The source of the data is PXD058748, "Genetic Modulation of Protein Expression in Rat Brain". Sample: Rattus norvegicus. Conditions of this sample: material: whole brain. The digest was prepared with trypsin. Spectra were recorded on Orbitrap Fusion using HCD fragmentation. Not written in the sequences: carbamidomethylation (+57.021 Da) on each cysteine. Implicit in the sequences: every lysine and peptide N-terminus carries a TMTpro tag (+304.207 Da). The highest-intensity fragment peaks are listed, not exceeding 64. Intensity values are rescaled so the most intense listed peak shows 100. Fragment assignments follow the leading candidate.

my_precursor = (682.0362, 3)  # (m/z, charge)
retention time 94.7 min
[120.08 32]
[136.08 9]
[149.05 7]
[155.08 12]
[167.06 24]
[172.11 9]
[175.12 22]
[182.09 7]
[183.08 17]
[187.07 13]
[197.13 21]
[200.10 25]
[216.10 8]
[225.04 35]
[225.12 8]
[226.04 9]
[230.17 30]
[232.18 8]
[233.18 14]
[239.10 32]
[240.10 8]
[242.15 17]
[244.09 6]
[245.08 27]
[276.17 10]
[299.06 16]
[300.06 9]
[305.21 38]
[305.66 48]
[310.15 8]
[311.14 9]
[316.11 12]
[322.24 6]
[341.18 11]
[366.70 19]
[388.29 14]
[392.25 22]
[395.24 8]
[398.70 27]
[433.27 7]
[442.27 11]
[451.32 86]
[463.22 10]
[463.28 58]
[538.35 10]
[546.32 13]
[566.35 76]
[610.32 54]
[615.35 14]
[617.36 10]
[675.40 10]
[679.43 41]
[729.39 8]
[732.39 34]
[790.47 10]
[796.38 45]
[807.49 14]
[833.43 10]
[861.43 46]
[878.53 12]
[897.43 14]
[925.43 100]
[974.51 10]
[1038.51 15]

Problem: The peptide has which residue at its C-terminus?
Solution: That is lysine (K).

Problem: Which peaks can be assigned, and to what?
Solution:
305.21 tag ion
316.11 ADE internal
392.25 b1
395.24 y4-H2O²⁺
451.32 y1
463.28 b2
546.32 b3-CH4SO
566.35 y2
610.32 b3
617.36 b4-CH4SO
679.43 y3
732.39 b5-CH4SO
790.47 y4-NH3
796.38 b5
807.49 y4
861.43 b6-CH4SO
878.53 y5
897.43 a6
925.43 b6
974.51 b7-CH4SO
1038.51 b7

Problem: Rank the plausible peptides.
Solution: SAM(ox)ADEIQAQLDK
Confidence: 0.99